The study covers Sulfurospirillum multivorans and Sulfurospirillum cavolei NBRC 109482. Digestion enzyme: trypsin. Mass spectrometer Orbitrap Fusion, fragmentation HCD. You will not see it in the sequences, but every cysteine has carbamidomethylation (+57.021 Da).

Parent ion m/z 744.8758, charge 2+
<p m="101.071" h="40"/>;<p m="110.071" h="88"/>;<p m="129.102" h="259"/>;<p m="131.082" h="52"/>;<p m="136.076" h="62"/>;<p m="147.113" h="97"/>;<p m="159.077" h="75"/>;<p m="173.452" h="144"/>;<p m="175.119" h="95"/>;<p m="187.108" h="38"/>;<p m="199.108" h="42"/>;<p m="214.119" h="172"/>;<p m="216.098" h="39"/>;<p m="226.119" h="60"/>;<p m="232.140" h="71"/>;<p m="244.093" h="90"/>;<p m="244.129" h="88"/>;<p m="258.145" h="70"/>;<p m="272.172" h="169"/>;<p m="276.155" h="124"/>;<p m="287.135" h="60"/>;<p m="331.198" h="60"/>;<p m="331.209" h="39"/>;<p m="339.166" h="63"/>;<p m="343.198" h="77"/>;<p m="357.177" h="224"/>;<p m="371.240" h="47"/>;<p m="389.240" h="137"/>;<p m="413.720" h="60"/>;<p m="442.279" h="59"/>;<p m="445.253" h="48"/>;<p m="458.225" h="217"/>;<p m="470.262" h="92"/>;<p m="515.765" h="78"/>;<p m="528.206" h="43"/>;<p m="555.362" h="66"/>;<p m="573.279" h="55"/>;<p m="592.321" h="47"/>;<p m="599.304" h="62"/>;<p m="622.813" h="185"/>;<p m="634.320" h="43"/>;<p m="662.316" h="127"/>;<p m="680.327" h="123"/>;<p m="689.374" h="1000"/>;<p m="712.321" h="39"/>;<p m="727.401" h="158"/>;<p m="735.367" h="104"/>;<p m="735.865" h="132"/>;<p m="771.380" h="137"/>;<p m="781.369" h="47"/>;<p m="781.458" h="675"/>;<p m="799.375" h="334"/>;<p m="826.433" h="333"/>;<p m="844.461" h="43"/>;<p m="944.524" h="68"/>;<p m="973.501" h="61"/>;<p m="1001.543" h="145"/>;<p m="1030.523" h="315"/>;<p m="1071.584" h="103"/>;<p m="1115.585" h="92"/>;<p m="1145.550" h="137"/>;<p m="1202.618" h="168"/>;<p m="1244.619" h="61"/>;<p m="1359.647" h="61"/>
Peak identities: Q immonium = 101.071, a2 = 131.082, Y immonium = 136.076, b2 = 159.077, y1 = 175.119, y2 = 272.172, b3 = 287.135, y3 = 371.240, y4 = 442.279, b6-NH3 = 528.206, y5 = 555.362, prec-H2O++ = 735.865, y7 = 781.458, y8 = 944.524, y9 = 1001.543, y10 = 1115.585, y11 = 1202.618
Peptide candidates:
1. SAQSNGYPEIAVPR - 99%
Chemical formula: C64H101N19O22
Theoretical neutral mass: 1487.7369 Da
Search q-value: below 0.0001
Protein's organism: Sulfurospirillum multivorans
Residues whose order the peaks leave open: S1-A2, P8-E9
Likely also present: KDVDGFHPFNVGR/2 at m/z 744.37, with y2 = 232.140, b2 = 244.129, y3 = 331.209, b3 = 343.198, y4 = 445.253, b4 = 458.225, y5 = 592.321, b6 = 662.316, y6 = 689.374, b7 = 799.375, y7 = 826.433, y8 = 973.501, y9 = 1030.523, y10 = 1145.550, y11 = 1244.619, y12 = 1359.647